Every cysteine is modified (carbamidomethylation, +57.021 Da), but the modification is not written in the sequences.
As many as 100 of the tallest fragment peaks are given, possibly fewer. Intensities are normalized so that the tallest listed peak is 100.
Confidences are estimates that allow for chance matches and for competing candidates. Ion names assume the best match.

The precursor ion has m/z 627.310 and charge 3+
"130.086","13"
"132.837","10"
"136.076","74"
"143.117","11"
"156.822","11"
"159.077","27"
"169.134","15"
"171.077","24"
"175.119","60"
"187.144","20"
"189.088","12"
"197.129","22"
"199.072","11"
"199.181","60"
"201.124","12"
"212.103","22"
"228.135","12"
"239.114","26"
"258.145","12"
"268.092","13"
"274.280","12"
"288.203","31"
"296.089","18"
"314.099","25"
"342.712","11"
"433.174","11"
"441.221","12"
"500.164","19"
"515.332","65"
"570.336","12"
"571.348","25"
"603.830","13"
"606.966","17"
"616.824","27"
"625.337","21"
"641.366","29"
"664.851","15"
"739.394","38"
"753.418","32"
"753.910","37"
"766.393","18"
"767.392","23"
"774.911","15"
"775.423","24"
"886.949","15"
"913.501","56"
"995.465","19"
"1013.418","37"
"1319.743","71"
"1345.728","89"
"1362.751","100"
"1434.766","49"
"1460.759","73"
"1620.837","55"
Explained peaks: 136.076 is Imm-Y; 175.119 is y1+; 189.088 is a2+; 199.072 is b2-H2O+; 228.135 is internal NL; 288.203 is y2+; 314.099 is b3-H2O+; 500.164 is b5-H2O+; 515.332 is y4+; 616.824 is y9-NH3++; 625.337 is y9++; 739.394 is y11++; 766.393 is y12-NH3++; 774.911 is y12++; 1013.418 is b9-H2O+; 1345.728 is y10-NH3+; 1362.751 is y10+; 1460.759 is y11-NH3+
Proposed peptide: ESDADIREDYK[Carbamyl]NLLR
How sure: probable, 85%
Modified residues: carbamylation on K11; Molecular formula: C78H126N24O30; Explained intensity: 46%; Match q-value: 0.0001; Protein match: Chromosomal replication initiator protein DnaA (dnaA, Q9I7C5); Residues: 496-510; Species: Pseudomonas aeruginosa; Measured neutral mass: 1878.908 Da

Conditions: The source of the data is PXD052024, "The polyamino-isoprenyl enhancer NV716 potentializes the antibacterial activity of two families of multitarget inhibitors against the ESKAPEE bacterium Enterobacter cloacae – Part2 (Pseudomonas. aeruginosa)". organism=Pseudomonas aeruginosa BWHPSA046. Experimental condition: strain: PAO1; material: total cell lysate; extract: streptavidin enrichment of desthiobiotin-clicked proteins. Protein digestion was performed with trypsin. MS instrument: Q Exactive Plus. The software merged each recognised isotope cluster into one peak at charge 1.